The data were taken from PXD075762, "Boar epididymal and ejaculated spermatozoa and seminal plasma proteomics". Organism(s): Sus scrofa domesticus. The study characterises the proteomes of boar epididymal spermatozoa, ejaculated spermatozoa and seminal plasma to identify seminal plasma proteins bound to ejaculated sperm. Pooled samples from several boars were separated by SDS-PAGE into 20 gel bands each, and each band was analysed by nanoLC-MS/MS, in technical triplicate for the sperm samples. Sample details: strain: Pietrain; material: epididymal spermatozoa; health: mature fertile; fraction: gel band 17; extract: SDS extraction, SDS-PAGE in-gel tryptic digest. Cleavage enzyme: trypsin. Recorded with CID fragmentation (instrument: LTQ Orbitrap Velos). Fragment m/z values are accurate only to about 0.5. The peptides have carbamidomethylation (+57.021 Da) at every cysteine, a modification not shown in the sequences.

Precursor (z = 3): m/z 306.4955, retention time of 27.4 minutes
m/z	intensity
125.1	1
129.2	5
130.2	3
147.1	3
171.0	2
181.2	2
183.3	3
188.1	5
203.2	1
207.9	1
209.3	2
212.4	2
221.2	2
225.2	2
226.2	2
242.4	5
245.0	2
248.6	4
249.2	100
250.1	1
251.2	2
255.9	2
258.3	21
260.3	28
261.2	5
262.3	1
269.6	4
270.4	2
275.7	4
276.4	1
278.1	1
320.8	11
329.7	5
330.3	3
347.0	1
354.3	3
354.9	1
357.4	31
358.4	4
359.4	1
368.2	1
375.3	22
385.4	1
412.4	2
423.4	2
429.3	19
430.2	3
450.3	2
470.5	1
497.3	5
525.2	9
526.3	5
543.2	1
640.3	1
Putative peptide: EHYIDLK
ID confidence: 0.70
Observed mass: 916.465 Da
Annotation:
129.2: y1-H2O
147.1: y1
249.2: b2-H2O
260.3: y2
320.8: b5-H2O 2+
329.7: b5 2+
357.4: y3-H2O
358.4: y3-H2O 13C
375.3: y3
525.2: b4-H2O